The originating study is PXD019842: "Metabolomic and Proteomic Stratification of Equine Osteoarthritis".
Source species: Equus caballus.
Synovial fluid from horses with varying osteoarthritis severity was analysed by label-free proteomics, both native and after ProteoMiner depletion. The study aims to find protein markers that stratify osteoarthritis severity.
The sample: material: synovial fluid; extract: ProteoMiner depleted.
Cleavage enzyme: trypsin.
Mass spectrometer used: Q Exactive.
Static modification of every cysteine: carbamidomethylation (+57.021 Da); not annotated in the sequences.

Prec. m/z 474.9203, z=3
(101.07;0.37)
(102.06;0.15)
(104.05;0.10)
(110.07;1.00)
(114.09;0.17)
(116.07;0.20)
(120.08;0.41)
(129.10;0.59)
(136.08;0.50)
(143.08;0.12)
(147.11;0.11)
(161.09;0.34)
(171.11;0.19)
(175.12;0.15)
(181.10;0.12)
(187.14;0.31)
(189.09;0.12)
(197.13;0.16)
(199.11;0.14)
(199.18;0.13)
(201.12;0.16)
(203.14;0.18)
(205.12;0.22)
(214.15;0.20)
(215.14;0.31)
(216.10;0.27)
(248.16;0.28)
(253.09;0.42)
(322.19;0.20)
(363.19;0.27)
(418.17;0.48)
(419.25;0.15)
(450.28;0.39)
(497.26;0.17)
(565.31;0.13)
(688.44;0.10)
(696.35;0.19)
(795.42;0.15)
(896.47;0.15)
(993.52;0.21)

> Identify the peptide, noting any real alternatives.
* TSQLPTVMDFRK 99%

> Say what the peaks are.
101.07 = immonium Q, 104.05 = immonium M, 120.08 = immonium F, 129.10 = y1-H2O, 147.11 = y1, 161.09 = a2, 189.09 = b2, 450.28 = y3, 497.26 = y8²⁺, 565.31 = y4, 696.35 = y5, 795.42 = y6, 896.47 = y7, 993.52 = y8